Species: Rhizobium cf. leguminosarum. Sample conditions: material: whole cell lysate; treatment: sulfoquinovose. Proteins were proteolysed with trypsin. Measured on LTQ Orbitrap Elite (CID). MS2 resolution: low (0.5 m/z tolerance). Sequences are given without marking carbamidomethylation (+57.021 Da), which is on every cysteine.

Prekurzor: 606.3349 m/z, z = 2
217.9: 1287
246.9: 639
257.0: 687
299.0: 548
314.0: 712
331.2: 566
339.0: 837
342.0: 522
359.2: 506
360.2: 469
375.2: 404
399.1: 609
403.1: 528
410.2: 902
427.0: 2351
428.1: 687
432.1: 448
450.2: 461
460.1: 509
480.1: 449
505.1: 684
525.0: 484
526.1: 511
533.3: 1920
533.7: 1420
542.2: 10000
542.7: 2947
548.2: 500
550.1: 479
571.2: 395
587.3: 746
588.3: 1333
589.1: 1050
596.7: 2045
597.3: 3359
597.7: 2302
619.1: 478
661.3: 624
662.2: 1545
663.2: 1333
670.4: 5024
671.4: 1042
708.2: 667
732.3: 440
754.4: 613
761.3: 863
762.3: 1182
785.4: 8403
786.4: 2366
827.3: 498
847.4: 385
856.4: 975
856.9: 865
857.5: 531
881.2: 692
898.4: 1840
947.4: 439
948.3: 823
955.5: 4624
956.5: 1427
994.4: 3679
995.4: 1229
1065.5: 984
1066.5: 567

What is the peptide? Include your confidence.
1. GAQGLDPELIAK: 99%

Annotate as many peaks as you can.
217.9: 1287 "?"
246.9: 639 "?"
257.0: 687 "b3"
299.0: 548 "?"
314.0: 712 "b4"
331.2: 566 "y3"
339.0: 837 "?"
342.0: 522 "?"
359.2: 506 "?"
360.2: 469 "?"
375.2: 404 "?"
399.1: 609 "a5"
403.1: 528 "?"
410.2: 902 "b5-NH3"
427.0: 2351 "b5"
428.1: 687 "b5 M+1"
432.1: 448 "?"
450.2: 461 "?"
460.1: 509 "?"
480.1: 449 "?"
505.1: 684 "?"
525.0: 484 "?"
526.1: 511 "?"
533.3: 1920 "?"
533.7: 1420 "?"
542.2: 10000 "b6"
542.7: 2947 "?"
548.2: 500 "?"
550.1: 479 "?"
571.2: 395 "?"
587.3: 746 "?"
588.3: 1333 "?"
589.1: 1050 "?"
596.7: 2045 "?"
597.3: 3359 "parent-H2O^2"
597.7: 2302 "?"
619.1: 478 "?"
661.3: 624 "?"
662.2: 1545 "?"
663.2: 1333 "?"
670.4: 5024 "y6"
671.4: 1042 "y6 M+1"
708.2: 667 "?"
732.3: 440 "?"
754.4: 613 "?"
761.3: 863 "?"
762.3: 1182 "?"
785.4: 8403 "y7"
786.4: 2366 "y7 M+1"
827.3: 498 "?"
847.4: 385 "?"
856.4: 975 "?"
856.9: 865 "?"
857.5: 531 "?"
881.2: 692 "?"
898.4: 1840 "y8"
947.4: 439 "?"
948.3: 823 "?"
955.5: 4624 "y9"
956.5: 1427 "y9 M+1"
994.4: 3679 "b10"
995.4: 1229 "b10 M+1"
1065.5: 984 "b11"
1066.5: 567 "?"

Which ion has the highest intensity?
The peak at m/z 542.2 belongs to b6, i.e. the first 6 residues (GAQGLD), charge 1+.

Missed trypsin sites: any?
No missed cleavages.